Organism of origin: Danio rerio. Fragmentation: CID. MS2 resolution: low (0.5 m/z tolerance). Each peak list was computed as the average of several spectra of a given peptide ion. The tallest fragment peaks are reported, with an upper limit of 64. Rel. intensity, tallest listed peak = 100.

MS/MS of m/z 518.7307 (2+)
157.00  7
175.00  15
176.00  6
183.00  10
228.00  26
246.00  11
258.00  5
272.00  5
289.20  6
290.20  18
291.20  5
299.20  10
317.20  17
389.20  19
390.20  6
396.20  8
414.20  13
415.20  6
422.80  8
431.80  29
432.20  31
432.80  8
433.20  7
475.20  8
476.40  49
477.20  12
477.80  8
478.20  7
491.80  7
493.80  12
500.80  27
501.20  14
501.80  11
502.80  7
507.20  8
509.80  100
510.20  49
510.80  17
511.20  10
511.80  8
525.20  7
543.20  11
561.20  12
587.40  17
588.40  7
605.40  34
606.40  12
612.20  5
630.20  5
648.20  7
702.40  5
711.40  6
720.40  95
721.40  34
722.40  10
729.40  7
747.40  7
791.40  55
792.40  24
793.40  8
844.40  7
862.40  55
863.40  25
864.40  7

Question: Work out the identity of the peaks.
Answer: y2 290.20, y3 389.20, y4 476.40, y5 605.40, y6 720.40, y7 791.40, y7++ 396.20, y8 862.40, y8++ 431.80, b4 317.20, b5 432.20, b6 561.20, b7 648.20, b8 747.40, y5-H2O 587.40, y6-H2O 702.40, b4-H2O 299.20, b5-H2O 414.20, b6-H2O 543.20, b7-H2O 630.20, b8-H2O 729.40, a4 289.20, b2 or y1 175.00, parent-H2O++ 509.80, y3 isotope 390.20, y4 isotope 477.20, y5 isotope 606.40, y6 isotope 721.40, y7 isotope 792.40, y8 isotope 863.40

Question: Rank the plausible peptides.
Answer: SSAADESVDR (99%)

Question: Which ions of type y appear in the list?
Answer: y2, y3, y4, y5, y6, y7 and y8.

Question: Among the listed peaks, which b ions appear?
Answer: b4, b5, b6, b7 and b8.

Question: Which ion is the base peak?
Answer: m/z 509.80 is assigned as parent-H2O++, that is, the whole peptide after loss of water.